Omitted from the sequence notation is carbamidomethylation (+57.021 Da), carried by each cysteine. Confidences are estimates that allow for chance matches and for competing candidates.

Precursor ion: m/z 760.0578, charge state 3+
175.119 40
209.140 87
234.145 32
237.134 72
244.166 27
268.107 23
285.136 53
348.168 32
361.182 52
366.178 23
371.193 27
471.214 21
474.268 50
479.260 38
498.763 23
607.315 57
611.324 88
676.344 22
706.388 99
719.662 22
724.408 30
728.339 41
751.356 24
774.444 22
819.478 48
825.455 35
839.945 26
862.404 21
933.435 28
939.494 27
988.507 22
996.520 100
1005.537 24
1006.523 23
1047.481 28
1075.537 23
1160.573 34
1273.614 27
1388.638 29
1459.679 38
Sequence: HVEIQVLADNYGNTIHLGER
Reliability: secure
Modifications: none; Chemical formula: C99H156N30O32; Monoisotopic mass: 2277.1502 Da; Precursor mass error: +0.6 ppm; Bonds covered: 16 of 19; Species: Bacillus atrophaeus
Annotation: y1 = 175.119 | a2 = 209.140 | b2 = 237.134 | b3-H2O = 348.168 | y3 = 361.182 | b3 = 366.178 | EIQ internal = 371.193 | y4 = 474.268 | b4 = 479.260 | y9++ = 498.763 | b5 = 607.315 | y5 = 611.324 | b6 = 706.388 | y6 = 724.408 | b7 = 819.478 | y7 = 825.455 | y8 = 939.494 | b9-NH3 = 988.507 | y9 = 996.520 | b9 = 1005.537 | y11 = 1273.614 | y12 = 1388.638 | y13 = 1459.679

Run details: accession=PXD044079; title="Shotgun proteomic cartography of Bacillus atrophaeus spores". Source organism: Bacillus atrophaeus ATCC 9372. Experimental condition: strain: ATCC 9372; material: spores; extract: SDS-PAGE single band, trypsin digest. Cleavage enzyme: trypsin. MS/MS acquired on Q Exactive HF.